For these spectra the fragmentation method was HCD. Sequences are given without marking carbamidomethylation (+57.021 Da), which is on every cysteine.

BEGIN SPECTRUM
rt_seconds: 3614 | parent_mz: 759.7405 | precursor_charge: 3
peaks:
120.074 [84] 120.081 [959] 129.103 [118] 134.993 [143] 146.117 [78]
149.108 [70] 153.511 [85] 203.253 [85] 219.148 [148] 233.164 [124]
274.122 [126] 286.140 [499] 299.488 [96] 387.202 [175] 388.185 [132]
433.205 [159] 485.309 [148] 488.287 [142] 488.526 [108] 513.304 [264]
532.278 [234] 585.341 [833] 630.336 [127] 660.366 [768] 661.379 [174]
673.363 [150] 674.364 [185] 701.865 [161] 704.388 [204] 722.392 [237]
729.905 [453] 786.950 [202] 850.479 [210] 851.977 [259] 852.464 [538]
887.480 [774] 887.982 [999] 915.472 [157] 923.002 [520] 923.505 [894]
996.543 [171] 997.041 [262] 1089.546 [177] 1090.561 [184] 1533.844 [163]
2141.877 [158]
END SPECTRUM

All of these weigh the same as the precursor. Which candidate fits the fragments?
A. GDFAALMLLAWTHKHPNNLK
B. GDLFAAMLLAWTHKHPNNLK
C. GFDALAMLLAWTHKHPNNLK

Final answer: B, GDLFAAMLLAWTHKHPNNLK. Series b and y, matched ions: 7 for A, 12 for B and 8 for C.

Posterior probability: 99%
Peak annotations: y15 2+ 13C at 887.982, Imm-F at 120.081, y16 2+ 13C at 923.505, y5 at 585.341, y15 2+ at 887.480, y16 2+ at 923.002, b3 at 286.140, y12 2+ at 729.905, y17 2+ 13C at 997.041, y14 2+ at 851.977, y6 at 722.392, y7 at 850.479, y17 2+ at 996.543, b4 at 433.205, y11 2+ at 673.363, y4 at 488.287, int. AAM at 274.122, y1-H2O at 129.103